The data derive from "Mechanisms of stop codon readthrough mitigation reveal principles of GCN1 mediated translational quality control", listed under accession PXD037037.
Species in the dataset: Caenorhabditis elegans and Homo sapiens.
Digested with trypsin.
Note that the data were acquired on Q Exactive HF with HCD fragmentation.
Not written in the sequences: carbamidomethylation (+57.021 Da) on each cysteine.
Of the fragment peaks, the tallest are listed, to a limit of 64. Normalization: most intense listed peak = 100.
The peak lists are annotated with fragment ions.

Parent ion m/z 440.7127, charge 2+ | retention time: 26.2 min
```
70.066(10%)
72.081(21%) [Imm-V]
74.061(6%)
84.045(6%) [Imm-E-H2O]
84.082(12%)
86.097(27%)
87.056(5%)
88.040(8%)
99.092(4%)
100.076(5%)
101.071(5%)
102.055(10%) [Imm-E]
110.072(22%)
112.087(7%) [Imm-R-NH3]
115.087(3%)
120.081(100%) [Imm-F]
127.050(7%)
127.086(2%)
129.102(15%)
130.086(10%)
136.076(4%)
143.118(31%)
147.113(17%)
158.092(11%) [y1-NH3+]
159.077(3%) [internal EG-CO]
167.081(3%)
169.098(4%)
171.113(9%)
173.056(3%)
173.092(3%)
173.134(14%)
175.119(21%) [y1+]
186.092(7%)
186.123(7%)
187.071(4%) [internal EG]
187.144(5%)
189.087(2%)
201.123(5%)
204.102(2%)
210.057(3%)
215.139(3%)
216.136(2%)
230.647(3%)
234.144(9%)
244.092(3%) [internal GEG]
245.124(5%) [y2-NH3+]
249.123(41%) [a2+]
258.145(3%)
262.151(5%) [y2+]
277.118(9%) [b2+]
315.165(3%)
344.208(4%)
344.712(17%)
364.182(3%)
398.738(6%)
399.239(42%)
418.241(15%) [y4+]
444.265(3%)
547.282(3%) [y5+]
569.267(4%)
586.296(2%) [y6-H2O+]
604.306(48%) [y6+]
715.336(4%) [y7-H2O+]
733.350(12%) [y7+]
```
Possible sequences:
1. FEGEGVSR: 0.99
Elemental formula: C37H57N11O14 | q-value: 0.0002 | Protein: MYOsin heavy chain structural genes (myo-5, Q21000) | Protein's organism: Caenorhabditis elegans